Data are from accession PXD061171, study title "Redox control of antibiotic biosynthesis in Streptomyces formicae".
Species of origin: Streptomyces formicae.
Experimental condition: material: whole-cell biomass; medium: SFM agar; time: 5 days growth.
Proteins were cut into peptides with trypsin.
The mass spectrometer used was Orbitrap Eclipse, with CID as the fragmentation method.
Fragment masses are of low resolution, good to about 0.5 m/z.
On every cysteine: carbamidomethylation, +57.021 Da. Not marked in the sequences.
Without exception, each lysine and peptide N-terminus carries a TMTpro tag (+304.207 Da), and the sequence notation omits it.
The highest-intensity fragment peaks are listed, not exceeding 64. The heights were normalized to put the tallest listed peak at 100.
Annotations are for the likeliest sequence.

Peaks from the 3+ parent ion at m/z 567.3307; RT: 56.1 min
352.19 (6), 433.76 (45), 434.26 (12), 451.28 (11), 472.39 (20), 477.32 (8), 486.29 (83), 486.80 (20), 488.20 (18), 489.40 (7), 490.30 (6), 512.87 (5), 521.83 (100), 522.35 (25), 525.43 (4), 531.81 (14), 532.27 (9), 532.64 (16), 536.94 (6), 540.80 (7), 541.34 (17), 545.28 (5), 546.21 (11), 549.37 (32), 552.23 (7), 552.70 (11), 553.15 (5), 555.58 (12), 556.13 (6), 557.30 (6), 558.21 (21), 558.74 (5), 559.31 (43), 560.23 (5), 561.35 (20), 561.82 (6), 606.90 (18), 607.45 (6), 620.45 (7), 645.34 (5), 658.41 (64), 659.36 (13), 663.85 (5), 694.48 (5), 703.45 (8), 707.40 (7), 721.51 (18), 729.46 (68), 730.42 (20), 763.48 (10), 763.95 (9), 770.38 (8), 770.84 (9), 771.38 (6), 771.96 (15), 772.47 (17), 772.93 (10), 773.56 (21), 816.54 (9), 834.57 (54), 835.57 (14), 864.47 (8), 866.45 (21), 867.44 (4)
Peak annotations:
m/z 488.20: y4
m/z 559.31: y5
m/z 658.41: y6
m/z 729.46: y7
m/z 866.45: y8
m/z 433.76: y8^2+
m/z 540.80: y10^2+
m/z 620.45: b3
m/z 721.51: b4
m/z 834.57: b5
m/z 486.29: b6^2+
m/z 521.83: b7^2+
m/z 606.90: b9^2+
m/z 763.48: b12^2+
m/z 703.45: b4-H2O
m/z 816.54: b5-H2O
m/z 560.23: y5 isotope
m/z 659.36: y6 isotope
m/z 730.42: y7 isotope
m/z 835.57: b5 isotope
m/z 867.44: y8 isotope
Top candidate: TTLTLHAVANAQR
P(correct): 99%
Competing matches: nothing close
PTMs: only the fixed ones; Monoisotopic mass: 1698.9702 Da; Cleavages seen: 8 of 12; Protein match: Protein RecA (recA, A0A291QH82); Organism: Streptomyces formicae; Observed mass: 1698.970 Da; Residues the ladder does not order: T1-L3, N10-Q12